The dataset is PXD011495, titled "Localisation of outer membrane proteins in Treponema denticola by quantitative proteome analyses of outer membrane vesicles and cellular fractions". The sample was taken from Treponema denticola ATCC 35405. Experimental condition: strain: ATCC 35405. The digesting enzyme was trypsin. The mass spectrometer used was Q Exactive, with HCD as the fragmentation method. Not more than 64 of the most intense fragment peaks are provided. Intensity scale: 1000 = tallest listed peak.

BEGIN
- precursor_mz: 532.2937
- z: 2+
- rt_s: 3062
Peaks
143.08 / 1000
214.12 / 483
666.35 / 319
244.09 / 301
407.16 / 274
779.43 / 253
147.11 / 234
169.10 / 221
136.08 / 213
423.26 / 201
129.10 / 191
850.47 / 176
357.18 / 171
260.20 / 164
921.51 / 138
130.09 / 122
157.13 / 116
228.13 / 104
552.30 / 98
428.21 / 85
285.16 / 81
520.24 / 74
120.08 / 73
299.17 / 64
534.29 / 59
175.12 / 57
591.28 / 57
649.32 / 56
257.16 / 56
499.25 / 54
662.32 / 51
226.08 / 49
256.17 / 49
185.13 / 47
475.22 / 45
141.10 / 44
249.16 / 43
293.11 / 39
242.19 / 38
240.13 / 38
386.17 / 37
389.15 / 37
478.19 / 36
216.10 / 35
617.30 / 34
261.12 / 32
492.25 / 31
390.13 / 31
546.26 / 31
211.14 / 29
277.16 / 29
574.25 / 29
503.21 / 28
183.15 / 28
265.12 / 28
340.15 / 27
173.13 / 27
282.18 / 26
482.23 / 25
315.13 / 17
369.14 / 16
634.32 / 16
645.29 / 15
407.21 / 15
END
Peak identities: 129.10: y(1)-18, 130.09: y(1)-17, 136.08: imm. Y, 143.08: b(2), 147.11: y(1), 157.13: internal AI-28, 185.13: internal AI, 214.12: b(3), 216.10: internal NE-28, 226.08: internal NE-18, 228.13: internal IN, 242.19: y(2)-18, 244.09: internal NE, 249.16: internal YL-28, 256.17: internal AAI, 257.16: a(4), 260.20: y(2), 265.12: internal EY-28, 277.16: internal YL, 285.16: b(4), 293.11: internal EY, 299.17: internal AIN, 357.18: internal INE, 389.15: internal NEY-18, 407.16: internal NEY, 423.26: y(3), 428.21: internal AINE, 520.24: internal INEY, 534.29: y(4)-18, 552.30: y(4), 649.32: y(5)-17, 666.35: y(5), 779.43: y(6), 850.47: y(7), 921.51: y(8)
Putative IDs:
1. AAAAINEYLK (0.99)
Molecular formula: C48H78N12O15
Calculated mass: 1062.5710 Da
Error: +1.8 ppm
Bond coverage: 8 of 9
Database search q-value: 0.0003
Protein match: Glutamate synthase (NADPH), homotetrameric (gltA, Q73QN6)
Location: 492-501
Measured neutral mass: 1062.573 Da